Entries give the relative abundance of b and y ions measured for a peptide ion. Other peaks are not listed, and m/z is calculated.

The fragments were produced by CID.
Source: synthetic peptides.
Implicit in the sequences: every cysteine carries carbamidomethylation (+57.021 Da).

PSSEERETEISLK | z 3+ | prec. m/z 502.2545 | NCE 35
147.113 20 y1
185.092 60 b2
230.660 10 y4(2+)
260.197 20 y2
343.659 30 b6(2+)
345.705 20 y6(2+)
347.229 40 y3
401.167 80 b4
408.180 30 b7(2+)
410.227 20 y7(2+)
460.313 110 y4
488.277 150 y8(2+)
523.225 80 b9(2+)
530.209 20 b5
552.798 270 y9(2+)
579.767 20 b10(2+)
589.356 30 y5
617.320 60 y10(2+)
623.283 90 b11(2+)
660.836 999 y11(2+)
679.825 20 b12(2+)
686.310 40 b6
690.403 40 y6
704.352 859 y12(2+)
819.446 20 y7
1045.443 10 b9

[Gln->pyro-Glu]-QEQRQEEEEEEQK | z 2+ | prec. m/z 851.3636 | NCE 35
241.082 70 b2
275.171 30 y2
369.140 90 b3
404.214 70 y3
525.242 70 b4
533.257 340 y4
585.239 20 b9(2+)
589.246 30 y9(2+)
653.300 140 b5
662.299 250 y5
667.297 100 y10(2+)
714.281 60 b11(2+)
731.326 10 y11(2+)
778.311 60 b12(2+)
782.343 609 b6
791.342 330 y6
795.848 30 y12(2+)
911.385 859 b7
920.384 110 y7
1040.428 839 b8
1049.427 70 y8
1169.471 849 b9
1177.485 120 y9
1298.513 739 b10
1333.587 20 y10
1427.556 999 b11
1555.614 470 b12

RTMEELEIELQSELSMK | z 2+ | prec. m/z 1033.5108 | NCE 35
365.185 150 y3
389.197 10 b3
478.269 240 y4
501.750 30 b8(2+)
518.239 190 b4
566.271 80 b9(2+)
589.310 30 y10(2+)
607.312 20 y5
622.813 10 b10(2+)
647.282 220 b5
686.842 80 b11(2+)
694.344 350 y6
730.359 60 b12(2+)
760.366 130 b6
774.895 90 y13(2+)
822.403 50 y7
839.416 20 y14(2+)
889.408 779 b7
894.938 90 b15(2+)
935.487 340 y8
960.458 30 b16(2+)
1002.492 999 b8
1064.529 250 y9
1131.535 819 b9
1177.613 230 y10
1244.619 380 b10
1306.656 130 y11
1372.678 649 b11
1419.740 210 y12
1459.710 130 b12
1548.783 80 y13
1588.752 320 b13
1677.825 30 y14
1701.836 380 b14
1788.868 190 b15
1808.866 20 y15
1909.913 30 y16
1919.909 130 b16

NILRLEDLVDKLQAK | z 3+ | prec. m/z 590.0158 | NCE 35
218.150 40 y2
228.134 50 b2
294.197 80 y5(2+)
341.218 20 b3
346.208 30 y3
351.711 110 y6(2+)
370.227 10 b6(2+)
401.245 150 y7(2+)
427.740 60 b7(2+)
457.787 999 y8(2+)
459.293 260 y4
484.282 50 b8(2+)
497.319 20 b4
515.301 160 y9(2+)
533.816 20 b9(2+)
579.822 20 y10(2+)
610.404 10 b5
636.364 40 y11(2+)
655.377 30 b11(2+)
702.414 559 y6
711.919 30 b12(2+)
714.414 70 y12(2+)
739.446 110 b6
770.956 709 y13(2+)
775.949 80 b13(2+)
801.483 170 y7
811.467 90 b14(2+)
827.499 40 y14(2+)
854.473 609 b7
914.567 30 y8
967.557 240 b8
1029.594 20 y9
1066.625 120 b9
1181.652 90 b10

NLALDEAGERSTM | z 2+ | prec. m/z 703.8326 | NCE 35
228.134 300 b2
251.106 260 y2
299.171 500 b3
338.138 170 y3
412.255 260 b4
494.239 589 y4
498.209 20 y9(2+)
527.282 170 b5
535.267 509 b10(2+)
554.751 60 y10(2+)
578.783 210 b11(2+)
590.269 240 y11(2+)
623.282 320 y5
629.307 749 b12(2+)
646.811 170 y12(2+)
656.325 230 b6
680.303 999 y6
727.362 320 b7
751.340 470 y7
784.384 90 b8
880.383 320 y8
913.426 360 b9
995.410 969 y9
1069.527 939 b10
1108.494 739 y10
1156.559 799 b11
1179.531 749 y11
1257.607 190 b12
1292.615 20 y12

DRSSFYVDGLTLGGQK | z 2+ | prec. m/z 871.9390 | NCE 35
272.135 10 b2
332.193 30 y3
389.214 140 y4
446.199 20 b4
502.298 100 y5
593.268 40 b5
603.346 170 y6
621.293 20 b11(2+)
716.430 30 y7
756.331 130 b6
773.452 899 y8
814.426 929 y15(2+)
855.400 270 b7
888.479 150 y9
970.427 999 b8
987.547 90 y10
1027.448 60 b9
1140.532 210 b10
1150.610 70 y11
1241.580 110 b11
1297.679 30 y12
1354.664 180 b12
1384.711 30 y13
1411.685 70 b13
1468.707 80 b14
1471.743 40 y14
1596.765 90 b15

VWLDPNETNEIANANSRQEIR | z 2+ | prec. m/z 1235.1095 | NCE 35
417.246 20 y3
514.266 30 b4
545.304 70 y4
701.405 50 y5
725.362 40 b6
788.437 150 y6
854.404 80 b7
902.480 230 y7
955.452 50 b8
973.517 190 y8
978.480 999 y17(2+)
1035.994 30 y18(2+)
1069.495 50 b9
1087.560 340 y9
1158.597 460 y10
1198.537 120 b10
1271.682 150 y11
1311.622 160 b11
1382.659 140 b12
1400.724 50 y12
1496.702 60 b13
1514.767 80 y13
1567.739 70 b14
1615.815 60 y14
1681.782 30 b15
1744.857 20 y15
1768.814 20 b16
1955.953 20 y17

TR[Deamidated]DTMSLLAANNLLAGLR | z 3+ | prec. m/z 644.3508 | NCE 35
259.140 30 b2
288.203 80 y2
345.224 450 y3
374.167 20 b3
378.740 20 y7(2+)
403.689 80 b7(2+)
416.262 719 y4
435.761 50 y8(2+)
460.231 340 b8(2+)
471.280 30 y9(2+)
475.215 30 b4
495.750 470 b9(2+)
506.799 90 y10(2+)
529.346 509 y5
531.268 270 b10(2+)
563.341 579 y11(2+)
588.290 100 b11(2+)
606.255 60 b5
663.399 30 y13(2+)
693.287 150 b6
701.853 999 b13(2+)
728.919 100 y14(2+)
756.473 220 y7
758.395 579 b14(2+)
779.443 200 y15(2+)
793.914 460 b15(2+)
806.371 250 b7
822.425 280 b16(2+)
836.956 10 y16(2+)
870.516 400 y8
878.967 509 b17(2+)
919.455 160 b8
941.553 190 y9
990.492 50 b9
1012.590 80 y10
1061.530 40 b10
1125.674 50 y11
1643.842 20 b16

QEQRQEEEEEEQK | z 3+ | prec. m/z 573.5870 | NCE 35
258.108 370 b2
271.638 30 b4(2+)
275.171 270 y2
331.653 30 y5(2+)
335.667 30 b5(2+)
386.167 330 b3
396.175 180 y6(2+)
400.188 160 b6(2+)
404.214 280 y3
460.696 90 y7(2+)
464.710 130 b7(2+)
525.217 410 y8(2+)
529.231 240 b8(2+)
533.257 999 y4
542.268 450 b4
589.246 30 y9(2+)
593.752 290 b9(2+)
658.273 440 b10(2+)
662.299 480 y5
667.297 460 y10(2+)
670.327 40 b5
722.795 629 b11(2+)
731.326 619 y11(2+)
786.824 350 b12(2+)
791.342 879 y6
795.848 160 y12(2+)
799.369 30 b6
920.384 460 y7
928.412 40 b7
1049.427 50 y8
1057.454 20 b8
1186.497 50 b9

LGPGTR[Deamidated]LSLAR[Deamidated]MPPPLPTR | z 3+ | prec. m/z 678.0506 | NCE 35
243.655 10 y4(2+)
292.182 30 y5(2+)
340.708 130 y6(2+)
348.706 20 b7(2+)
373.219 80 y3
389.235 999 y7(2+)
426.235 10 b5
454.755 90 y8(2+)
484.282 110 b10(2+)
486.303 30 y4
533.297 50 y9(2+)
562.825 559 b11(2+)
568.816 20 y10(2+)
583.356 190 y5
625.358 50 y11(2+)
628.345 490 b12(2+)
668.874 739 y12(2+)
696.404 40 b7
725.398 20 b14(2+)
777.462 909 y7
783.436 40 b8
803.958 20 y14(2+)
830.466 40 b16(2+)
878.993 10 b17(2+)
882.993 20 y16(2+)
896.520 60 b9
908.502 100 y8
929.516 10 b18(2+)
967.557 80 b10
1124.642 100 b11
1255.683 330 b12

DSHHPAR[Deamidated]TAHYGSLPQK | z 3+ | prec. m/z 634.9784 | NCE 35
275.171 40 y2
323.141 20 b6(2+)
340.125 130 b3
372.224 130 y3
396.716 10 y7(2+)
401.683 10 b7(2+)
452.207 20 b8(2+)
465.246 160 y8(2+)
477.184 330 b4
485.308 30 y4
487.726 20 b9(2+)
500.764 30 y9(2+)
551.288 340 y10(2+)
556.255 160 b10(2+)
572.340 50 y5
574.237 10 b5
629.362 330 y6
629.831 40 y11(2+)
645.274 20 b6
665.349 50 y12(2+)
666.297 30 b12(2+)
709.813 30 b13(2+)
713.875 999 y13(2+)
766.355 140 b14(2+)
782.405 460 y14(2+)
792.425 200 y7
802.359 10 b7
850.934 10 y15(2+)
878.911 50 b16(2+)
929.484 60 y8
974.444 30 b9
1000.521 20 y9
1101.569 70 y10

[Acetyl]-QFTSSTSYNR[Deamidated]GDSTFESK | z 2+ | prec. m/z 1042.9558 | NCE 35
318.145 40 b2
363.187 140 y3
419.193 180 b3
506.225 170 b4
510.256 210 y4
593.257 30 b5
611.304 220 y5
694.304 80 b6
698.336 340 y6
737.808 20 b13(2+)
746.831 100 y13(2+)
781.336 60 b7
790.347 30 y14(2+)
813.362 210 y7
833.863 80 y15(2+)
870.384 999 y8
884.387 180 y16(2+)
926.387 619 b16(2+)
944.400 70 b8
957.921 709 y17(2+)
969.903 30 b17(2+)
1027.469 320 y9
1058.443 50 b9
1141.512 869 y10
1215.528 100 b10
1272.549 90 b11
1304.575 549 y11
1387.576 180 b12
1391.607 699 y12
1474.608 100 b13
1492.655 250 y13
1579.687 250 y14
1666.719 80 y15
1722.724 40 b15
1767.767 20 y16
1851.767 210 b16
1938.799 30 b17

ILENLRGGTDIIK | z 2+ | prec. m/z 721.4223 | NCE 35
227.175 100 b2
260.197 160 y2
356.218 80 b3
373.281 90 y3
470.261 170 b4
486.795 180 y9(2+)
488.308 50 y4
535.285 10 b10(2+)
543.817 40 y10(2+)
583.345 310 b5
589.356 40 y5
591.828 80 b11(2+)
608.338 300 y11(2+)
646.377 70 y6
648.370 40 b12(2+)
664.880 180 y12(2+)
703.398 999 y7
796.468 20 b7
859.500 779 y8
972.584 240 y9
1069.564 160 b10
1086.627 300 y10
1182.648 180 b11
1215.669 140 y11
1295.732 250 b12

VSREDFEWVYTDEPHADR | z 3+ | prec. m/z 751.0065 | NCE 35
249.625 60 y4(2+)
290.146 40 y2
298.151 160 y5(2+)
343.209 30 b3
361.183 130 y3
362.672 100 y6(2+)
367.677 10 b6(2+)
420.186 60 y7(2+)
432.198 10 b7(2+)
470.710 160 y8(2+)
472.251 50 b4
498.242 90 y4
525.238 400 b8(2+)
552.241 569 y9(2+)
574.772 280 b9(2+)
587.278 140 b5
595.295 899 y5
601.775 150 y10(2+)
656.304 200 b10(2+)
694.815 40 y11(2+)
706.828 160 b11(2+)
724.337 310 y6
734.347 210 b6
764.341 90 b12(2+)
828.862 80 b13(2+)
832.871 90 y13(2+)
839.364 589 y7
863.389 410 b7
877.389 30 b14(2+)
890.384 20 y14(2+)
940.412 749 y8
945.918 180 b15(2+)
954.905 10 y15(2+)
981.437 130 b16(2+)
1038.950 250 b17(2+)
1049.469 589 b8
1103.475 999 y9
1148.537 729 b9
1202.544 90 y10
1311.600 110 b10
1388.623 10 y11
1412.648 30 b11
1527.675 150 b12
1656.718 80 b13